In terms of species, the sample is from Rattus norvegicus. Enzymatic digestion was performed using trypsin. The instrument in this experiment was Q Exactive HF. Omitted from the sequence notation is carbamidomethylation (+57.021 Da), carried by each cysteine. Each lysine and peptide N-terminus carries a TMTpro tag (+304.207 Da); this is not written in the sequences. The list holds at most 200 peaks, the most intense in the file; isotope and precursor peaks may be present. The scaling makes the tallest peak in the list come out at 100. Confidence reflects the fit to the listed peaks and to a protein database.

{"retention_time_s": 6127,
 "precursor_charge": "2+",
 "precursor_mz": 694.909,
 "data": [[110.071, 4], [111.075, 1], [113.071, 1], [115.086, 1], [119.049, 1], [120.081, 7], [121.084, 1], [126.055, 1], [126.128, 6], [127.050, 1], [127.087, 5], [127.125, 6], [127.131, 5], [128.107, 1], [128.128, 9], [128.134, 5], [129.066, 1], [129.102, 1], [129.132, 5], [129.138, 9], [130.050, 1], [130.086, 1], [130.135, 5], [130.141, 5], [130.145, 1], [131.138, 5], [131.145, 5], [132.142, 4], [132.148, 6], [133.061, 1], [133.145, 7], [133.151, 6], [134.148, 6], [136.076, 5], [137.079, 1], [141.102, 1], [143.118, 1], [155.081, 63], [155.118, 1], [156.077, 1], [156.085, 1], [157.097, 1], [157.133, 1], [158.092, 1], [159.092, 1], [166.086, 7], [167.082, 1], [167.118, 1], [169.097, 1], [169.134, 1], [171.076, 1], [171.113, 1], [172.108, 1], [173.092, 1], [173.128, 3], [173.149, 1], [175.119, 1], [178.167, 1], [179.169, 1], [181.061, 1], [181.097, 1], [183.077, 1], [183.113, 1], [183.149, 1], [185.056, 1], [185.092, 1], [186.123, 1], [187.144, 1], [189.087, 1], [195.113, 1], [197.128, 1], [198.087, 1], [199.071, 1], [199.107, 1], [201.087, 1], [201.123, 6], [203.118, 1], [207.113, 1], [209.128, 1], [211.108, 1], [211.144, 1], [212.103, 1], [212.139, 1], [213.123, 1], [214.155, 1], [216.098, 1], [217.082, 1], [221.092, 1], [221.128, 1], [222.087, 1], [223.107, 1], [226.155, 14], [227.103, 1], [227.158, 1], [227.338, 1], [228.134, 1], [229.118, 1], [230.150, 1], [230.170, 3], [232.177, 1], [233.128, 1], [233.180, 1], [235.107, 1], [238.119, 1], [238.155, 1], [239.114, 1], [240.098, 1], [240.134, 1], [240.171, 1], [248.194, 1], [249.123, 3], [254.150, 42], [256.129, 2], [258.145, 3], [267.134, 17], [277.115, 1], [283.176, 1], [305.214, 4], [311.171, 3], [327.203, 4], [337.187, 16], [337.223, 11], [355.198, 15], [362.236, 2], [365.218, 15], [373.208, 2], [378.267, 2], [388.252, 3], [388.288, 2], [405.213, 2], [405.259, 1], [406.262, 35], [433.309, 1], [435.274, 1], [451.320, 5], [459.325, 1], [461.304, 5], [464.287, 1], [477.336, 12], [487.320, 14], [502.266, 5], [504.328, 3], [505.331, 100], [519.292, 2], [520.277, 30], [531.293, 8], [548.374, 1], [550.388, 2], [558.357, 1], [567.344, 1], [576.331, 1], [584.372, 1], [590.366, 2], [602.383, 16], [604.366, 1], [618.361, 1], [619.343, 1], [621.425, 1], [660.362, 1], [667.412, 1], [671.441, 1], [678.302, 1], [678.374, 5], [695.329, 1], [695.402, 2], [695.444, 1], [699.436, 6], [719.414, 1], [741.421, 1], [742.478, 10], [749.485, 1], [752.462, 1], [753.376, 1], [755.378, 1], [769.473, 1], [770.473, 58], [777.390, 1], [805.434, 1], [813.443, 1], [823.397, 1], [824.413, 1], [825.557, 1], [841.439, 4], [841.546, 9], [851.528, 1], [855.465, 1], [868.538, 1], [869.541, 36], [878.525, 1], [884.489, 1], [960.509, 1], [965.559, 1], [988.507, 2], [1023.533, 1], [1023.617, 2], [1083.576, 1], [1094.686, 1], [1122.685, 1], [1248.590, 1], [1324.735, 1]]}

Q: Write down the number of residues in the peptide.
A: Length: 11 residues.

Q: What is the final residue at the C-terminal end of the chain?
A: Phenylalanine (F)

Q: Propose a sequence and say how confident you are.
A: TVPPAVPGVTF
Confidence: near certain, 99%

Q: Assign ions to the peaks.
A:
505.331  b(2)+
155.081  int. PG
770.473  b(5)+
254.150  int. VPG
869.541  b(6)+
406.262  b(1)+
520.277  y(5)+
267.134  y(2)+
602.383  b(3)+
355.198  int. PGVT
365.218  int. VPPA
487.320  b(2)-H2O+
477.336  a(2)+
742.478  a(5)+
128.128  reporter
841.546  a(6)+
129.138  reporter
133.145  reporter
166.086  y(1)+
120.081  immonium F
201.123  int. VT
127.125  reporter
699.436  b(4)+
133.151  reporter
126.128  reporter
132.148  reporter
134.148  reporter
131.145  reporter
129.132  reporter
127.087  int. PG-CO
127.131  reporter
128.134  reporter
502.266  y(5)-H2O+
130.135  reporter
131.138  reporter
130.141  reporter
132.142  reporter
305.214  cleaved tag
258.145  int. GVT
173.128  int. VT-CO
249.123  y(2)-H2O+
405.213  y(4)-H2O+
519.292  int. PPAVPG
378.267  a(1)+
1023.617  b(8)+
129.102  int. GV-CO
671.441  a(4)+
197.128  int. VP
240.134  int. GVT-H2O
195.113  int. PP
169.134  int. VP-CO
619.343  y(6)+
157.097  int. GV
169.097  int. PA
884.489  y(9)+
156.085  int. PG 13C
584.372  b(3)-H2O+
752.462  b(5)-H2O+
121.084  immonium F 13C
143.118  int. AV-CO
167.118  int. PP-CO
1122.685  b(9)+
183.113  int. VT-H2O
141.102  int. PA-CO
851.528  b(6)-H2O+
130.145  reporter
1094.686  a(9)+
171.113  int. AV